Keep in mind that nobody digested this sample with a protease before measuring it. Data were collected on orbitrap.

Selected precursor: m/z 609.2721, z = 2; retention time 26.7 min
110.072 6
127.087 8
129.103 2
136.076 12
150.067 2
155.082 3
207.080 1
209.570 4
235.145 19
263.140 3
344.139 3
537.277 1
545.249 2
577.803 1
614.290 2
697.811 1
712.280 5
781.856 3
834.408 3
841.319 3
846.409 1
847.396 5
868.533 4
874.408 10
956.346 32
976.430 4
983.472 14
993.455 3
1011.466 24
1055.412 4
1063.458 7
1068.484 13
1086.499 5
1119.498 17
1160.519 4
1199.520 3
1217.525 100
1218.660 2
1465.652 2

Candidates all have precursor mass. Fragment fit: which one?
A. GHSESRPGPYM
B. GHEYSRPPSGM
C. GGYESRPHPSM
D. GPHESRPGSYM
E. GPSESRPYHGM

E (GPSESRPYHGM).

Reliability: very high
Assigned peaks: 110.072 -> imm(H), 127.087 -> a2+, 136.076 -> imm(Y), 155.082 -> b2+, 207.080 -> y2+, 344.139 -> y3+, 614.290 -> b6+, 846.409 -> a8+, 847.396 -> y7+, 874.408 -> b8+, 976.430 -> y8+, 983.472 -> a9+, 993.455 -> b9-H2O+, 1011.466 -> b9+, 1063.458 -> y9+, 1068.484 -> b10+, 1160.519 -> y10+